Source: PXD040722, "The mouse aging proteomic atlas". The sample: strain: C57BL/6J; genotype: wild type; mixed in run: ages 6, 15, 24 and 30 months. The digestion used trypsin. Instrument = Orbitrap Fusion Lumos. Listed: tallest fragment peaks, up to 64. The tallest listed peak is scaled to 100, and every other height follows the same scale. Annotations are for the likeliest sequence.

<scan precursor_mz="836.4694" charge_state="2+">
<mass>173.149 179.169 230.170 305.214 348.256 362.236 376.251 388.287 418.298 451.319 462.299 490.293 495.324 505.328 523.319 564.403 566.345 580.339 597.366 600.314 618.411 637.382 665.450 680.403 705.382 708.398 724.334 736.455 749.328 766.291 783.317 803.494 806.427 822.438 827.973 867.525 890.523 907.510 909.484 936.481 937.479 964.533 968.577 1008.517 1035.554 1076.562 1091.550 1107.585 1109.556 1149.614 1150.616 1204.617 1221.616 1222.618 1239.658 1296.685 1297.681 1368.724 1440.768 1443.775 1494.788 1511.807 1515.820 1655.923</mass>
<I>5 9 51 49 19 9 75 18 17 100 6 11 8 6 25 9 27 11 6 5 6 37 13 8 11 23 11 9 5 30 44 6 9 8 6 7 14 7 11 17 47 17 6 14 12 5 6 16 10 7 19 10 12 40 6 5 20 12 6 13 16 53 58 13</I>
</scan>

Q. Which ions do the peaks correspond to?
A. 451.319 = y1 +K(tmtpro) | 566.345 = y2 +D | 637.382 = y3 +A | 736.455 = y4 +V | 907.510 = y6 +GN | 964.533 = y7 +G | 1149.614 = y9 +GQ | 1296.685 = y10 +F | 376.251 = b1 +(tmtpro)-A | 523.319 = b2 +F | 580.339 = b3 +G | 708.398 = b4 +Q | 822.438 = b6 +GG | 936.481 = b7 +N | 1035.554 = b8 +V | 1221.616 = b10 +AD | 348.256 = a1 | 495.324 = a2 | 680.403 = a4 | 305.214 = tag ion

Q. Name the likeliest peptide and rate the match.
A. (tmtpro)-AFGQGGNVADK(tmtpro)
Confidence: 99%

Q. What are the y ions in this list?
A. y1, y2, y3, y4, y6, y7, y9 and y10.